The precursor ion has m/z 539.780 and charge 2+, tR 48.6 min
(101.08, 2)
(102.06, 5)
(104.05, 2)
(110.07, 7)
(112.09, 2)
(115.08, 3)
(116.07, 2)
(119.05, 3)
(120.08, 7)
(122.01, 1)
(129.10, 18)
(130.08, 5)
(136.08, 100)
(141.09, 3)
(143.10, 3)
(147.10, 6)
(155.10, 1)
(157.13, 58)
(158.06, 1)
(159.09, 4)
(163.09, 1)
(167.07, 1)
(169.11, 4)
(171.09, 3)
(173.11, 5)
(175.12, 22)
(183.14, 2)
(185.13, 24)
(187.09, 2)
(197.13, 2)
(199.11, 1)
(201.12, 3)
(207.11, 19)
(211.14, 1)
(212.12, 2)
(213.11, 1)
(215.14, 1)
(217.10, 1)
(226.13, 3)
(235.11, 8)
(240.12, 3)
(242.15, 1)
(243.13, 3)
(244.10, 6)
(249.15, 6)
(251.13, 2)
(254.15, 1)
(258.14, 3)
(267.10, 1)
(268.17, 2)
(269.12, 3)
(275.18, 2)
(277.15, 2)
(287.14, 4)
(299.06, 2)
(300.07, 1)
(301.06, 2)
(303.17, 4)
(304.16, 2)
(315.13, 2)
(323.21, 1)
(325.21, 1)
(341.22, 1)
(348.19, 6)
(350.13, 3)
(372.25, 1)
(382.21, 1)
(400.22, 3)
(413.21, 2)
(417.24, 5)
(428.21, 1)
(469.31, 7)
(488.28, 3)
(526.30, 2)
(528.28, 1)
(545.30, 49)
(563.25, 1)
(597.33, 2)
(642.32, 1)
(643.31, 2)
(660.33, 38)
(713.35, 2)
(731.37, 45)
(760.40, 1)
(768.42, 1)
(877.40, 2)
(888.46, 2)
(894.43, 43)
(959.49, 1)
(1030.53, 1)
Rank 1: ALYADGALER
Confidence: 99%
Formula: C47H75N13O16; Intensity explained: 72%; Bond coverage: 8 of 9; From protein: Methylthioribose-1-phosphate isomerase (KY290_033736, A0ABQ7U2J9); Taxon: Solanum tuberosum; Neutral mass: 1077.545 Da; Order taken from the database: A1-L2
Fragment ions:
* 112.09 = imm R-NH3
* 136.08 = imm Y
* 157.13 = a2
* 175.12 = y1
* 185.13 = b2
* 207.11 = internal YA-CO
* 235.11 = internal YA
* 242.15 = internal GAL
* 277.15 = internal LY
* 287.14 = y2-NH3
* 304.16 = y2
* 315.13 = internal ADGA
* 348.19 = b3
* 350.13 = internal YAD
* 400.22 = y3-NH3
* 417.24 = y3
* 488.28 = y4
* 528.28 = y5-NH3
* 545.30 = y5
* 642.32 = y6-H2O
* 643.31 = y6-NH3
* 660.33 = y6
* 713.35 = y7-H2O
* 731.37 = y7
* 877.40 = y8-NH3
* 894.43 = y8

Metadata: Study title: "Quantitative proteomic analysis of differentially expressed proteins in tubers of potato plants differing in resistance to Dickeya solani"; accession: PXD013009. The sample comes from Solanum tuberosum. Experimental condition: material: tuber tissue. Proteins were subjected to digestion with trypsin. The mass spectrometer used for acquisition was Q Exactive.